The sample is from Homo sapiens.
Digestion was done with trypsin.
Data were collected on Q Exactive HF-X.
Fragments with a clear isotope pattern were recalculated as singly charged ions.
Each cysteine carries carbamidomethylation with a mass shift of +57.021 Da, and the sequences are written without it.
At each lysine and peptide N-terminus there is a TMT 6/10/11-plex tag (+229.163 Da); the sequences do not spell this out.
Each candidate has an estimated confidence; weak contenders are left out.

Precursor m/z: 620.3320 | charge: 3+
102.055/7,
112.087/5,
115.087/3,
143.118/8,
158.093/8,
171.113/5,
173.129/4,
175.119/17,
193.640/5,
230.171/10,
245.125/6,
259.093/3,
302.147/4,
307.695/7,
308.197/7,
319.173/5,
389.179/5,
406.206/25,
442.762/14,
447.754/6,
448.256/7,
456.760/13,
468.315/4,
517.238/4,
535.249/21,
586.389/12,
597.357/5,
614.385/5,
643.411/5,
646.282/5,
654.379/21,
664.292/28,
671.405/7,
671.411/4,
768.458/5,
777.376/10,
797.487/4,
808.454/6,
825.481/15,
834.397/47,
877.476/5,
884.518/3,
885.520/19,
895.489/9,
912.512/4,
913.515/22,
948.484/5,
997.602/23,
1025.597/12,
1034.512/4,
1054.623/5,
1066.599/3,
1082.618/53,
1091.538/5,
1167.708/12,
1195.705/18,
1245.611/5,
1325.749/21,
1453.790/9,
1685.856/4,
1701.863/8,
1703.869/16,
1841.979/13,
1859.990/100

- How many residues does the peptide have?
  Peptide length = 16 residues.

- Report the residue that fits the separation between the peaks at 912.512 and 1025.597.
  A difference of 113.085 is observed; it matches leucine or isoleucine (L/I), residue mass 113.084.

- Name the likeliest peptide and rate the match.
    RVEGPGSLGLEESGSR	confident

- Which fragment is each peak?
  102.055: Imm-E, 112.087: Imm-R-NH3, 143.118: int. LG-CO, 158.093: y1-NH3, 171.113: int. LG, 175.119: y1, 193.640: b1++, 230.171: tag ion, 245.125: y2-NH3, 259.093: int. EE, 302.147: y3-NH3, 307.695: b3++, 319.173: y3, 389.179: y4-NH3, 406.206: y4, 447.754: b7-H2O++, 456.760: b7++, 468.315: b2-NH3, 517.238: y5-H2O, 535.249: y5, 586.389: a3, 597.357: b3-NH3, 614.385: b3, 643.411: a4, 646.282: y6-H2O, 654.379: b4-NH3, 664.292: y6, 671.405: b4, 768.458: b5, 777.376: y7, 797.487: a6, 808.454: b6-NH3, 825.481: b6, 834.397: y8, 884.518: a7, 895.489: b7-NH3, 912.512: b7, 997.602: a8, 1025.597: b8, 1034.512: y10, 1054.623: a9, 1082.618: b9, 1091.538: y11, 1167.708: a10, 1195.705: b10, 1245.611: y13, 1453.790: b12

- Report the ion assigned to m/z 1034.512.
  The ion observed at m/z 1034.512 is y10. It represents the last 10 residues (SLGLEESGSR), charge 1+.

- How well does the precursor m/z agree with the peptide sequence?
  Theory gives m/z 620.3322; the error is then -0.3 ppm.

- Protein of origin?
  Nuclear inhibitor of protein phosphatase 1 (PPP1R8, Q12972), residues 237 to 252.

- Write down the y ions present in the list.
  y1, y3, y4, y5, y6, y7, y8, y10, y11 and y13.